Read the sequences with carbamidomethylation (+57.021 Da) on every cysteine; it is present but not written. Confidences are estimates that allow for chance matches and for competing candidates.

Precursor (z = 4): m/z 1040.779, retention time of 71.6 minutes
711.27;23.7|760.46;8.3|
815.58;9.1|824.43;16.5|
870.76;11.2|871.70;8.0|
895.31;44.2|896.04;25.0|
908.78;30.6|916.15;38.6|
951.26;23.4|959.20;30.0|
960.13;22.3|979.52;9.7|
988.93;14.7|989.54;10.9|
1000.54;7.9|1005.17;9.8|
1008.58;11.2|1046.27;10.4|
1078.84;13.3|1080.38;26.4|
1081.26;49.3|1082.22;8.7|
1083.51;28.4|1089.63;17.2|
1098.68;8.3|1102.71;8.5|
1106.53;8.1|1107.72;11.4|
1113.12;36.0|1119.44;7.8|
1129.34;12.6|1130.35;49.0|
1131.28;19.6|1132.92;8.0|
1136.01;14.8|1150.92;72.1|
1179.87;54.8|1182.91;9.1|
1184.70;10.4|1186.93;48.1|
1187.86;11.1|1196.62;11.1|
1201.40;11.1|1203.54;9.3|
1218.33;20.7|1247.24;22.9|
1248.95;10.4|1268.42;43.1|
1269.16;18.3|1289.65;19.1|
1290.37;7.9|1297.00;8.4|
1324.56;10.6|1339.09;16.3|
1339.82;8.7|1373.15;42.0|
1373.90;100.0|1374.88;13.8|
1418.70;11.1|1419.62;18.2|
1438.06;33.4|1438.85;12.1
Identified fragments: y6+ (711.27), y7+ +L (824.43), y8+ +A (895.31), y9+ +L (1008.58), y11+ +ST (1196.62), y12+ +Q (1324.56), y20++ (1132.92), y24++ (1373.15), y24+++ (916.15), b18++ (1078.84), b20++ +VL (1184.70), b21++ +Q (1248.95), b23+++ +NL (908.78), b24++ +I (1418.70), b29+++ (1113.12), b30+++ +L (1150.92), b31+++ +S (1179.87)
Interpretation: DQTRKEDELNSVDDIHFLVLQNLIQSTLALSDSQM(ox)K
Confidence: 99%
Lower-ranked matches: -
Mods: oxidation on M35; Molecular formula: C177H291N49O64S; Bond coverage: 13 of 35; Source protein: General transcription factor 3C polypeptide 1 (GTF3C1, Q12789); Protein's organism: Homo sapiens

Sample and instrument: Species sampled: Homo sapiens. Sample conditions: extract: chromatin immunoprecipitation, on-bead tryptic digest. Proteolytic enzyme: trypsin. Instrument: LTQ Orbitrap Velos; fragmentation: CID. The fragment scans are low resolution (about ±0.5 m/z).